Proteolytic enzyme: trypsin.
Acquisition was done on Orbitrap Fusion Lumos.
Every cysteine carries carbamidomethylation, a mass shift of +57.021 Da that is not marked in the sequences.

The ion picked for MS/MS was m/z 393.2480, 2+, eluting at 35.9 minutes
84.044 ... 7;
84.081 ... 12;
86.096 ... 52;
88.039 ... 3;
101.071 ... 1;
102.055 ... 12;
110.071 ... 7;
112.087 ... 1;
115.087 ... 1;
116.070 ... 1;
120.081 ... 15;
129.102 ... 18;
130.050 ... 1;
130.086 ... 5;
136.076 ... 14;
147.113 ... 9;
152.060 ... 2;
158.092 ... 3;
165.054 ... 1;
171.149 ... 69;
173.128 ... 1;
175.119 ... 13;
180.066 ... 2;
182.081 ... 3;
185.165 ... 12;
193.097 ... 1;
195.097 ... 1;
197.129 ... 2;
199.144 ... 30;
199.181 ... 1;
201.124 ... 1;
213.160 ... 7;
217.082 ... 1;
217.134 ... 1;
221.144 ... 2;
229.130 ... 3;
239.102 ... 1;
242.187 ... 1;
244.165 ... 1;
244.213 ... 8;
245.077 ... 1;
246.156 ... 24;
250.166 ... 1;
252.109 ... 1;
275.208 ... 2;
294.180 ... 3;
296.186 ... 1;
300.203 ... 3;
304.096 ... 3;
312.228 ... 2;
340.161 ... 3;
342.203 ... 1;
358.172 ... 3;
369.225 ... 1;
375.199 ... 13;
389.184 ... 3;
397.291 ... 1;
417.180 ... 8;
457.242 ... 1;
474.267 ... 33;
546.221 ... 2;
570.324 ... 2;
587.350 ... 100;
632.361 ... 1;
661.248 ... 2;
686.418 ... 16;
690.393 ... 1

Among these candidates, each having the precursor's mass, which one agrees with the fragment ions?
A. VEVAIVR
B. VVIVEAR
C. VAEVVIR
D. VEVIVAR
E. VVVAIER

B; VVIVEAR.

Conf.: 99%
Peak identities: imm(E-H2O) at 84.044, imm(L/I) at 86.096, imm(E) at 102.055, imm(R-NH3) at 112.087, y1-NH3 at 158.092, a2 at 171.149, y1 at 175.119, internal VI-CO at 185.165, b2 at 199.144, internal VI at 213.160, y2-NH3 at 229.130, y2 at 246.156, y5^2 at 294.180, b3 at 312.228, internal IVE at 342.203, y3-NH3 at 358.172, y3 at 375.199, y4-NH3 at 457.242, y4 at 474.267, y5-NH3 at 570.324, y5 at 587.350, y6 at 686.418